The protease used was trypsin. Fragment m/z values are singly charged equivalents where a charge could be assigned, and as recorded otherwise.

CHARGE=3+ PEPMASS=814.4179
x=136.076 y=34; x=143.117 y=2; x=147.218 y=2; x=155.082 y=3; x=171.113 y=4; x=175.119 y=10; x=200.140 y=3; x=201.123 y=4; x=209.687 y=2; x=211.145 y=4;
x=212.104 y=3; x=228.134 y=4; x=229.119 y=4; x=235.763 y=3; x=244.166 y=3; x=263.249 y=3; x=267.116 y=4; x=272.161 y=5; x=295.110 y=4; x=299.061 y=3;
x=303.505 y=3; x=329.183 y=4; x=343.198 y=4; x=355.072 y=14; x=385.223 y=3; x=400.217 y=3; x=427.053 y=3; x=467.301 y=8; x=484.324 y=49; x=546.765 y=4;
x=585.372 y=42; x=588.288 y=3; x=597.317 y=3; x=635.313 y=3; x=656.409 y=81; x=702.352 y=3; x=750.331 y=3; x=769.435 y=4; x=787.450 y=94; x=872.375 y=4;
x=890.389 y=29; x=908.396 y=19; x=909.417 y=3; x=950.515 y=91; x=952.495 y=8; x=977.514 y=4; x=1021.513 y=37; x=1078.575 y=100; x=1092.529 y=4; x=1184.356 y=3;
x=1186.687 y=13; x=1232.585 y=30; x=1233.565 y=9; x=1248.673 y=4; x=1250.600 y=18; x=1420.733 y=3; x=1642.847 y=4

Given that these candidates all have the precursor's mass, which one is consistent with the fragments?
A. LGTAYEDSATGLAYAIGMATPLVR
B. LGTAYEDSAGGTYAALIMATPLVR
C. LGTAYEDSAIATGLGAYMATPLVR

Answer: C
Per candidate, the matched b and y ions number 12 for A, 11 for B and 15 for C.

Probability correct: 99%
Matched peaks: 136.076 = immonium Y; 143.117 = a2; 171.113 = b2; 175.119 = y1; 211.145 = int(PL); 228.134 = int(GLG); 244.166 = a3; 267.116 = int(YM-CO); 272.161 = b3; 295.110 = int(YM); 329.183 = int(TGLG); 343.198 = b4; 385.223 = y7-H2O++; 467.301 = y4-NH3; 484.324 = y4; 585.372 = y5; 656.409 = y6; 750.331 = b7; 769.435 = y7-H2O; 787.450 = y7; 890.389 = b9-H2O; 908.396 = b9; 950.515 = y8; 1078.575 = y10; 1092.529 = b11; 1232.585 = b13-H2O; 1248.673 = y12; 1250.600 = b13